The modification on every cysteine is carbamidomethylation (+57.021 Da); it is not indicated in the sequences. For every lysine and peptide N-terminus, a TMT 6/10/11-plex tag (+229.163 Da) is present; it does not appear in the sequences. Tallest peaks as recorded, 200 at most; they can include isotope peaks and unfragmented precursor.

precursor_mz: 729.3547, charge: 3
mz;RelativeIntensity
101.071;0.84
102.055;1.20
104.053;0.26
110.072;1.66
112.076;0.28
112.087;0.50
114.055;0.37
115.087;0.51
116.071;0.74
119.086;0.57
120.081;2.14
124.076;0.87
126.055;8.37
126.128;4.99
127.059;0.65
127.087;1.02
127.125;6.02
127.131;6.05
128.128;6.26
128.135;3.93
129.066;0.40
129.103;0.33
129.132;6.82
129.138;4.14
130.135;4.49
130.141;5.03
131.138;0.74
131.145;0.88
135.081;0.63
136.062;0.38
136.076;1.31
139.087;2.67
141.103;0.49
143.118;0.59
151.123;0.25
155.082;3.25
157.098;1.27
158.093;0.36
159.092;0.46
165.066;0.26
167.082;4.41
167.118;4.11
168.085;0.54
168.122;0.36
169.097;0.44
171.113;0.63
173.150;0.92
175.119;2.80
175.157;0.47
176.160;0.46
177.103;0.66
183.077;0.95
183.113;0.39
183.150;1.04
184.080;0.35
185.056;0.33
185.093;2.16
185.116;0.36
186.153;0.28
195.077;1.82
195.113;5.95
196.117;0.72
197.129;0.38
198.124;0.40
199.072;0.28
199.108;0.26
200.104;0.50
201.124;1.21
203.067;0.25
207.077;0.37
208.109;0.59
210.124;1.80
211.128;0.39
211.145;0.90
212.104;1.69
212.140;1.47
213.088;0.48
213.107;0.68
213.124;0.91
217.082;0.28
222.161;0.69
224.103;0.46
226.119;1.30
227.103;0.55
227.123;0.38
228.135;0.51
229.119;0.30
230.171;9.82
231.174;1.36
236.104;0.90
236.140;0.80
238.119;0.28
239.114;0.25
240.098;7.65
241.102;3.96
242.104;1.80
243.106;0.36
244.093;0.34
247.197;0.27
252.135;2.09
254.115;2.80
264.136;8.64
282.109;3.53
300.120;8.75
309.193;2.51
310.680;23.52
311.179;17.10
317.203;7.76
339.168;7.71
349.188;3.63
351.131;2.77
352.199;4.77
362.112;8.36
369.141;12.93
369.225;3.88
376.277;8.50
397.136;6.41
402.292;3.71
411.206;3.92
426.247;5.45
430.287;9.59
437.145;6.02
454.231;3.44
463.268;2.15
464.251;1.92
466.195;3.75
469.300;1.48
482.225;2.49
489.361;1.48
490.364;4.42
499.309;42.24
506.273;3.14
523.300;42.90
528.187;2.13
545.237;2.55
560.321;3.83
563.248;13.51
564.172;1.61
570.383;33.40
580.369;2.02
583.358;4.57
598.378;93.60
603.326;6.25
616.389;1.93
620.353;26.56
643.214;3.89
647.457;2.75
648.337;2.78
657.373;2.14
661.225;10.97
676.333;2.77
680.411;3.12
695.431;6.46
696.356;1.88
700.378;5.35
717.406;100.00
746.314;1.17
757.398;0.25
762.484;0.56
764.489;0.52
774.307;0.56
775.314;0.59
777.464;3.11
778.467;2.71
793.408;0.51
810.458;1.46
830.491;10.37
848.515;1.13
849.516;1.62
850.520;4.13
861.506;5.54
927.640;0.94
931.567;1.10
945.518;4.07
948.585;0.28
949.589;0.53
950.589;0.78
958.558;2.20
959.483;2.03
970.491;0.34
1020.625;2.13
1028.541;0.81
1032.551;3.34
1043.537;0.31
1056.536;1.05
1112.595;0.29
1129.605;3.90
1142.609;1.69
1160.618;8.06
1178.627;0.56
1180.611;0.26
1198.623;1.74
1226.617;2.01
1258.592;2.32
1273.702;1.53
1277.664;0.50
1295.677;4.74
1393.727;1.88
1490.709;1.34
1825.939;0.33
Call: SIS(ph)VPPS(ph)PSDIPPPGPPR
Probability correct: 0.99
Could also be: none close
Monoisotopic mass: 2185.0424 Da
Backbone bonds with an ion: 14 of 17
Measured neutral mass: 2185.042 Da
Order taken from the database: S3-V4, P6-S7
Fragment matches: 112.087 [Imm-R-NH3], 126.128 [reporter], 127.087 [int. PG-CO], 127.125 [reporter], 127.131 [reporter], 128.128 [reporter], 128.135 [reporter], 129.132 [reporter], 129.138 [reporter], 130.135 [reporter], 130.141 [reporter], 131.138 [reporter], 131.145 [reporter], 155.082 [int. PG], 157.098 [int. PS-CO], 158.093 [y1-NH3], 167.082 [int. PS-H2O], 167.118 [int. PP-CO], 168.085 [int. PS-H2O iso1], 168.122 [int. PP-CO iso1], 175.119 [y1], 183.150 [int. IP-CO], 185.056 [int. SD-H2O], 185.093 [int. PS], 185.116 [y3(2+)], 195.113 [int. PP], 196.117 [int. PP iso1], 197.129 [int. VP], 201.124 [int. DI-CO], 203.067 [int. SD], 211.145 [int. IP], 229.119 [int. DI], 230.171 [tag ion], 231.174 [tag ion iso1], 252.135 [int. PPG], 282.109 [int. PSD-H2O], 300.120 [int. PSD], 310.680 [y6(2+)], 311.179 [y6(2+) iso1], 317.203 [b1], 349.188 [int. PPPG], 352.199 [y3-NH3], 362.112 [int. PPS(ph)], 369.225 [y3], 402.292 [a2], 426.247 [y4], 430.287 [b2], 499.309 [b3-H3PO4], 506.273 [y5-NH3], 523.300 [y5], 564.172 [int. PS(ph)PSD], 598.378 [b4-H3PO4], 603.326 [y6-NH3], 620.353 [y6], 648.337 [y13-H3PO4(2+)], 661.225 [int. PPS(ph)PSD], 695.431 [b5-H3PO4], 696.356 [b4], 700.378 [y7-NH3], 717.406 [y7], 793.408 [b5], 830.491 [y8], 945.518 [y9], 959.483 [b7-H3PO4], 1032.551 [y10], 1056.536 [b8-H3PO4], 1129.605 [y11], 1198.623 [y12-H3PO4], 1258.592 [b10-H3PO4], 1295.677 [y13-H3PO4], 1490.709 [y14]

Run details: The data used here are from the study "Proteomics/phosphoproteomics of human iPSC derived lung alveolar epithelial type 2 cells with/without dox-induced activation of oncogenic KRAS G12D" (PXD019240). The origin of the sample is Homo sapiens. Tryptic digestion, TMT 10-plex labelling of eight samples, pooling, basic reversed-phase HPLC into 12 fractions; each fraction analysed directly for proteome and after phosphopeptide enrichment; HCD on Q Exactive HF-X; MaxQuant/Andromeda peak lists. Protein digestion was performed with trypsin. Recorded on Q Exactive HF-X. These are deconvoluted peaks, so an ion of higher charge, the precursor included, can appear at its 1+ m/z.